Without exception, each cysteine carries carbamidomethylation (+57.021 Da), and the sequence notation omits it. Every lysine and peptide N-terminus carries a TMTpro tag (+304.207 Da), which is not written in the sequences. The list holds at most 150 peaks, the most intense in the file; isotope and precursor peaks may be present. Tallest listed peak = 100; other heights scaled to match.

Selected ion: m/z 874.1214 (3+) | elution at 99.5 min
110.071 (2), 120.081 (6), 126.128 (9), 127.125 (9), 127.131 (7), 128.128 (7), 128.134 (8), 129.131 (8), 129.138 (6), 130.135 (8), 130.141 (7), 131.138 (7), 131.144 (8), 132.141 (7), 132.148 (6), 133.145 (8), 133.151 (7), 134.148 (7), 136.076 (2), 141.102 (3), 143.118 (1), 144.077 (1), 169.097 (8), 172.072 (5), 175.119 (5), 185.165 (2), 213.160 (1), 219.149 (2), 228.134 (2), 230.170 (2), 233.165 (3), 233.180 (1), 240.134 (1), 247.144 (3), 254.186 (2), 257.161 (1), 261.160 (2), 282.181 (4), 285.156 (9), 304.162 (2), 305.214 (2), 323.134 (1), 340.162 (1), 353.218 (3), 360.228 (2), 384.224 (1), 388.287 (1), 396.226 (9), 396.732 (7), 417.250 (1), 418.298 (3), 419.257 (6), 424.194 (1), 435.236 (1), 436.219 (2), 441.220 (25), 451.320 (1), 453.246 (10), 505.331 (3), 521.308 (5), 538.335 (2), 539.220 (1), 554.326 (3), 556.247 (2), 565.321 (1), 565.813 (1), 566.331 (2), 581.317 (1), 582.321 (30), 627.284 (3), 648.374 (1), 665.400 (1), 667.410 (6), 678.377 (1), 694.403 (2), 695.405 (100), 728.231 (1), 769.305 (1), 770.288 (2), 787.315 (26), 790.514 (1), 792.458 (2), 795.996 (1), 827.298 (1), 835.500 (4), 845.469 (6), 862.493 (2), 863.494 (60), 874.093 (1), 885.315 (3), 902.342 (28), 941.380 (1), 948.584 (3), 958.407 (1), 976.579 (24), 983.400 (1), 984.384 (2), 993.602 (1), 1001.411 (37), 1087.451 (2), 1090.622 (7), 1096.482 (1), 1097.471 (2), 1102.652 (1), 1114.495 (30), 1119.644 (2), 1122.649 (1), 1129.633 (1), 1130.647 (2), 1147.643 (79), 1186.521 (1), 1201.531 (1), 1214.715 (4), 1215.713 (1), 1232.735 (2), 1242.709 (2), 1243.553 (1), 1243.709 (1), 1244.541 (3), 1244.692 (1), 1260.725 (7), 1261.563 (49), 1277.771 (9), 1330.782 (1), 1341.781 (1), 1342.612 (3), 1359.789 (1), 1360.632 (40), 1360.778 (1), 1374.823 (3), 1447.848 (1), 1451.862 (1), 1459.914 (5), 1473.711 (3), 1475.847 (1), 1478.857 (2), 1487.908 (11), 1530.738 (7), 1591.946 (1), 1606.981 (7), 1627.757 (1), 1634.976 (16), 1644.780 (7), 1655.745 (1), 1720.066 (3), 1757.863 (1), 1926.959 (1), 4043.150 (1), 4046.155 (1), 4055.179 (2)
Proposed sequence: NYLPAINGIVFLVDCADHER (99%)
Modified residues: only the fixed ones | Calculated monoisotopic mass: 2619.3440 Da | Precursor error: -0.6 ppm | Intensity explained: 85% | Cleavages seen: 19 of 19 | From protein: Small COPII coat GTPase SAR1B (Sar1b, Q5HZY2) | Precursor neutral mass: 2619.342 Da | Residues whose order the peaks leave open: none
Assignments:
- 110.071: immonium H
- 120.081: immonium F
- 126.128: tag reporter
- 127.125: tag reporter
- 127.131: tag reporter
- 128.128: tag reporter
- 128.134: tag reporter
- 129.131: tag reporter
- 129.138: tag reporter
- 130.135: tag reporter
- 130.141: tag reporter
- 131.138: tag reporter
- 131.144: tag reporter
- 132.141: tag reporter
- 132.148: tag reporter
- 133.145: tag reporter
- 133.151: tag reporter
- 134.148: tag reporter
- 136.076: immonium Y
- 141.102: internal-PA-CO
- 144.077: internal-NG-CO
- 169.097: internal-PA
- 172.072: internal-NG
- 175.119: y_1
- 185.165: internal-IV-CO
- 213.160: internal-IV
- 219.149: internal-VF-CO
- 228.134: internal-IN
- 233.165: internal-FL-CO
- 247.144: internal-VF
- 261.160: internal-FL
- 282.181: internal-LPA
- 285.156: internal-ING
- 304.162: y_2
- 305.214: cleaved tag
- 360.228: internal-IVF
- 384.224: internal-NGIV
- 396.226: internal-PAIN
- 417.250: internal-GIVF
- 419.257: b_1
- 424.194: y_3-NH3
- 441.220: y_3
- 453.246: internal-PAING
- 539.220: y_4-NH3
- 554.326: a_2
- 556.247: y_4
- 566.331: internal-PAINGI
- 582.321: b_2
- 627.284: y_5
- 667.410: a_3
- 678.377: b_3-NH3
- 695.405: b_3
- 769.305: y_6-H2O
- 770.288: y_6-NH3
- 787.315: y_6
- 792.458: b_4
- 835.500: a_5
- 863.494: b_5
- 885.315: y_7-NH3
- 902.342: y_7
- 948.584: a_6
- 976.579: b_6
- 983.400: y_8-H2O
- 984.384: y_8-NH3
- 1001.411: y_8
- 1090.622: b_7
- 1096.482: y_9-H2O
- 1097.471: y_9-NH3
- 1114.495: y_9
- 1119.644: a_8
- 1129.633: b_8-H2O
- 1147.643: b_8
- 1232.735: a_9
- 1242.709: b_9-H2O
- 1243.553: y_10-H2O
- 1243.709: b_9-H2O M+1
- 1244.541: y_10-NH3
- 1260.725: b_9
- 1261.563: y_10
- 1341.781: b_10-H2O
- 1342.612: y_11-H2O
- 1359.789: b_10
- 1360.632: y_11
- 1473.711: y_12
- 1530.738: y_13
- 1627.757: y_14-NH3
- 1644.780: y_14
- 1757.863: y_15

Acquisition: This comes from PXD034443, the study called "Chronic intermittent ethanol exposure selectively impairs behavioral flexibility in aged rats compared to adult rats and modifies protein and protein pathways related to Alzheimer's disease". Organism: Rattus norvegicus. Protease: trypsin. The instrument in this experiment was Q Exactive HF.